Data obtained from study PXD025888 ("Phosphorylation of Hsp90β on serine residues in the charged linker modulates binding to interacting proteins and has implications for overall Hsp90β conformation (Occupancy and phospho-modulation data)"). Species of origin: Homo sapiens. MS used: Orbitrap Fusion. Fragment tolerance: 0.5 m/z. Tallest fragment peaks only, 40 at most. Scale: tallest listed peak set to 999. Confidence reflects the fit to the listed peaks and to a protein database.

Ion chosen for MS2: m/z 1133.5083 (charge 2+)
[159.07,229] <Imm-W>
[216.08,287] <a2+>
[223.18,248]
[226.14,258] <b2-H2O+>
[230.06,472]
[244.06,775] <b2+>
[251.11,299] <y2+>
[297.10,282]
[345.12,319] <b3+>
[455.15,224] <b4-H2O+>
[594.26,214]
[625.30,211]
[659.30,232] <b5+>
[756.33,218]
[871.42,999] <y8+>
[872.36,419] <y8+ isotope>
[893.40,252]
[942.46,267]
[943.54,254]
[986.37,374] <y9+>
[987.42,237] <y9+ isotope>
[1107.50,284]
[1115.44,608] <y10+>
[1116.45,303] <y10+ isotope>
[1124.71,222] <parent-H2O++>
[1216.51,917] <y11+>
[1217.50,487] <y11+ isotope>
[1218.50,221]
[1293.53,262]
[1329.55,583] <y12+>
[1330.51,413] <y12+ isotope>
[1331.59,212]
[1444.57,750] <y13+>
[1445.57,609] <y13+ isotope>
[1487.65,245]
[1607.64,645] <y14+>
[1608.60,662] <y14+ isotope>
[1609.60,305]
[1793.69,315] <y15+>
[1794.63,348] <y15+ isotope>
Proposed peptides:
#1 GWTQWYDLTEDGTR(+10.01)PQAMT	99%
Modified residues: a heavy SILAC label on R14 | Backbone bonds with an ion: 11 of 18 | Source protein: Extended synaptotagmin-2 (ESYT2, A0FGR8) | Protein positions: 903-921 | Protein's organism: Homo sapiens | Precursor neutral mass: 2265.002 Da | Residues whose order the peaks leave open: G1-W2, G12-A17, M18-T19